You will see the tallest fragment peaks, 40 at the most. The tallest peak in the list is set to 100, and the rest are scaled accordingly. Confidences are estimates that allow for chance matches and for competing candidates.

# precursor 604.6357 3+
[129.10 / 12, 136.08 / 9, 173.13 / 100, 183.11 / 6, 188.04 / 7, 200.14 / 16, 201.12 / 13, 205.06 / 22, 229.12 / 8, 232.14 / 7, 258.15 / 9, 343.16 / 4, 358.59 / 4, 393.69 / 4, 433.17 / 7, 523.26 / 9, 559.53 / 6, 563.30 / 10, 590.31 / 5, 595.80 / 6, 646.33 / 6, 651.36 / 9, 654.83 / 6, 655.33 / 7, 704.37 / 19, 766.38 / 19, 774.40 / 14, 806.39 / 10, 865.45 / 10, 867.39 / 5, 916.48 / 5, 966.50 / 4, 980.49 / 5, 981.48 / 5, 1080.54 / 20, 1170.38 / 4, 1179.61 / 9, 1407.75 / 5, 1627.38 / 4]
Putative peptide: SIGM[+15.9949]VEVNTVDKYQGR
Reliability: firm, 99%
Competing matches: -
PTMs: oxidation on M4
Molecular formula: C76H126N22O27S
Mass error: -1.7 ppm
Bonds covered: 12 of 15
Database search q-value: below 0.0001
Source protein: DNA replication ATP-dependent helicase/nuclease DNA2 (DNA2, P51530)
Position in protein: 957-972
Taxon: Homo sapiens
Matched peaks: {"136.08": "imm. Y", "173.13": "a2+", "183.11": "b2-H2O+", "201.12": "b2+", "205.06": "int(GM[+15.9949])", "229.12": "int(VE)", "232.14": "y2+", "258.15": "b3+", "343.16": "int(EVN)", "433.17": "int(GM[+15.9949]VE)", "523.26": "y4+", "590.31": "y10++", "651.36": "y5+", "654.83": "y11++", "655.33": "y11++ 13C", "704.37": "y12++", "766.38": "y6+", "774.40": "y14-CH4SO++", "806.39": "y14++", "865.45": "y7+", "966.50": "y8+", "1080.54": "y9+", "1179.61": "y10+"}

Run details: The biological source of the sample is Homo sapiens. Sample conditions: strain: MDA-MB-231; material: cell lysate; extract: RNA pull-down with biotinylated antisense probe, on-bead tryptic digest. Cleavage enzyme: trypsin. These are HCD spectra acquired on Orbitrap Exploris 480.